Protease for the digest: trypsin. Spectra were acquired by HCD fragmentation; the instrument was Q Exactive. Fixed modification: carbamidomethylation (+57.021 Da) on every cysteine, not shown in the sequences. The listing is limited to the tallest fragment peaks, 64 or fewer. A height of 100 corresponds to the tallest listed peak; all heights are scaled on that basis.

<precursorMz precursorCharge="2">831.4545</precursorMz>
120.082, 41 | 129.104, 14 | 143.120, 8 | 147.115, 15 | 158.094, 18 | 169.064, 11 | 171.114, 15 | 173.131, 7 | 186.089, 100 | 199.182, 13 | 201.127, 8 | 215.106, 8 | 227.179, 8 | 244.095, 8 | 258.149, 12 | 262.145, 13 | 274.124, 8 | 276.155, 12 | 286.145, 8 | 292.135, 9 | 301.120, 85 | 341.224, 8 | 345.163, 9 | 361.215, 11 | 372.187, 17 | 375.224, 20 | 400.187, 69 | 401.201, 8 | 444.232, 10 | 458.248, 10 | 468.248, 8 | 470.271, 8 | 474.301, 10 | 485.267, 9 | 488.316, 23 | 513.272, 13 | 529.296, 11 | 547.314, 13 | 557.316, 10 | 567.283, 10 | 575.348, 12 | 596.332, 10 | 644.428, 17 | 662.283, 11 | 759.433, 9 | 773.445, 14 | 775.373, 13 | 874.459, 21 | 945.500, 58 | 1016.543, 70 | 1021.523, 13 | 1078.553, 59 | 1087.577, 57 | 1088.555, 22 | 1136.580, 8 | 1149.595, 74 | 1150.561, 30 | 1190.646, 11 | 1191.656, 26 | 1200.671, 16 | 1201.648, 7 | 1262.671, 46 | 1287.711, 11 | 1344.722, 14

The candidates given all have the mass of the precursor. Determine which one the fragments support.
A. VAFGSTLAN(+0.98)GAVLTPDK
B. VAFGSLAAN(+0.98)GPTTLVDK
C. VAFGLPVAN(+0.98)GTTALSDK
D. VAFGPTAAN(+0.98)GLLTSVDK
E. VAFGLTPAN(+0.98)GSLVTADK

B
Ion types: b and y; matched: 6 for A, 11 for B, 4 for C, 5 for D and 4 for E.

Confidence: 95%
Labelled peaks:
* 120.08 = imm(F)
* 129.10 = y1-H2O
* 143.12 = a2
* 147.12 = y1
* 171.11 = b2
* 244.10 = internal AN(+0.98)G
* 258.15 = internal GSL
* 262.15 = y2
* 274.12 = internal FGS-H2O
* 292.14 = internal FGS
* 361.22 = y3
* 444.23 = b5-H2O
* 474.30 = y4
* 557.32 = b6-H2O
* 575.35 = y5
* 773.45 = y7
* 945.50 = y9
* 1016.54 = y10
* 1087.58 = y11
* 1200.67 = y12
* 1287.71 = y13
* 1344.72 = y14